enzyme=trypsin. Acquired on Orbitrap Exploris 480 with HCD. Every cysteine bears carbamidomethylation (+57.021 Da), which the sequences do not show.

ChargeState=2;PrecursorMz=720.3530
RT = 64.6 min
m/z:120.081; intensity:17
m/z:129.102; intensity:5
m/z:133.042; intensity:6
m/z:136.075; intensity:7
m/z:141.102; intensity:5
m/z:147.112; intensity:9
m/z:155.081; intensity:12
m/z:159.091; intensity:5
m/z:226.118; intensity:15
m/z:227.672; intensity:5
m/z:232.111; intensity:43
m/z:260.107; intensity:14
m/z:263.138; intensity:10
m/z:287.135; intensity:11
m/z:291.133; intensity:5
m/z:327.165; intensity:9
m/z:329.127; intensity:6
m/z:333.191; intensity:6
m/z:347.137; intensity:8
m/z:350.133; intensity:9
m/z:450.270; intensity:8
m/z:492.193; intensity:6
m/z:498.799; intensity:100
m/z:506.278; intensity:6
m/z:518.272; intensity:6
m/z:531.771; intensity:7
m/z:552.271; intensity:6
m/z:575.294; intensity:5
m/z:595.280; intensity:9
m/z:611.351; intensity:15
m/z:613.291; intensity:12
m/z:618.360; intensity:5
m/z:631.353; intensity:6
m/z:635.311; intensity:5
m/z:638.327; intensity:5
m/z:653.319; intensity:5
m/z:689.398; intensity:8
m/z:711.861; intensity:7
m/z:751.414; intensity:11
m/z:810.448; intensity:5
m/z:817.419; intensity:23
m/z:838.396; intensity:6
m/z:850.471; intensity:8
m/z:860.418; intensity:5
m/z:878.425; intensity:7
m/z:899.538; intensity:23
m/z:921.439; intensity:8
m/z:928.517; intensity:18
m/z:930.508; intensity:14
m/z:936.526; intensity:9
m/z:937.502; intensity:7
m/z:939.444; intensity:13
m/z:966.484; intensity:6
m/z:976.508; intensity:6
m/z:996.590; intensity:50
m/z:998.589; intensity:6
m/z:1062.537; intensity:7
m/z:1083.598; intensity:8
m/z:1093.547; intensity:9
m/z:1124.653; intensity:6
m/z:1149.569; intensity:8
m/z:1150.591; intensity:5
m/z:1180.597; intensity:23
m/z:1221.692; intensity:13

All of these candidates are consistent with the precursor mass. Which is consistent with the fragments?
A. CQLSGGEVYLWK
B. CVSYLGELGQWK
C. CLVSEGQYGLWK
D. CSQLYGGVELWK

B, i.e. CVSYLGELGQWK. How many b and y ions match? 2 for A, 9 for B, 2 for C and 2 for D.

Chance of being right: 99%
Peak identities: 147.11 [y1]; 333.19 [y2]; 518.27 [y4]; 631.35 [y5]; 817.42 [y7]; 930.51 [y8]; 1180.60 [y10]; 260.11 [b2]; 347.14 [b3]; 129.10 [y1-H2O]; 329.13 [b3-H2O]; 492.19 [b4-H2O]; 133.04 [a1]; 232.11 [a2]; 136.08 [imm. Y]; 159.09 [imm. W]